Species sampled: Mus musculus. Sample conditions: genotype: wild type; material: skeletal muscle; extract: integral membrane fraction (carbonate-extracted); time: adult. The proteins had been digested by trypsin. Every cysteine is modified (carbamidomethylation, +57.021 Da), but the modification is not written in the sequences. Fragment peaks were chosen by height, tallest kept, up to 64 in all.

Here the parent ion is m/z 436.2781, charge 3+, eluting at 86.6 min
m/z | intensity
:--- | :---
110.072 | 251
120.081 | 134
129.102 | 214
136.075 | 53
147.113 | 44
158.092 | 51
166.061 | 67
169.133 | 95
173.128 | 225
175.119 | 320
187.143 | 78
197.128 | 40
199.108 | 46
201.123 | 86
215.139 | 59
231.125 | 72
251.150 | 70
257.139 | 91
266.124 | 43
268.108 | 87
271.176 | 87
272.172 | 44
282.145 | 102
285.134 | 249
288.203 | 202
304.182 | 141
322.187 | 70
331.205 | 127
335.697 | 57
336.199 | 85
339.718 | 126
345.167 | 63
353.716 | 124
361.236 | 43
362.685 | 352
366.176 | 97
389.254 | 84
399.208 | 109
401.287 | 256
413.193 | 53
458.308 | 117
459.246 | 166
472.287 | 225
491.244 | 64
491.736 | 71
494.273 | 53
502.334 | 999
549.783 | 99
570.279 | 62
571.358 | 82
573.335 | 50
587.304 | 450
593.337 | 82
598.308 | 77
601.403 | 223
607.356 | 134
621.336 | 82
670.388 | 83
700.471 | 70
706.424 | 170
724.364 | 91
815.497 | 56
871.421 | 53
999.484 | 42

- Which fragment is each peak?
  y4	502.33
y1	175.12
y3	401.29
imm H	110.07
y5	601.40
y2	288.20
b6	706.42
b5++	304.18
b5	607.36
b6++	353.72
internal HLD	366.18
y2-NH3	271.18
y6	700.47
y7	815.50
internal KHLD	494.27
y1-NH3	158.09
b3-H2O	361.24

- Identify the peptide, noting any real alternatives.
  IKHLDVVTLLR (near certain)

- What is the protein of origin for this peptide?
  Voltage-dependent L-type calcium channel subunit alpha-1C (Cacna1c, Q01815), residues 1512 to 1522; number of other genes with the same peptide: 2.

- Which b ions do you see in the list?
  b5 and b6.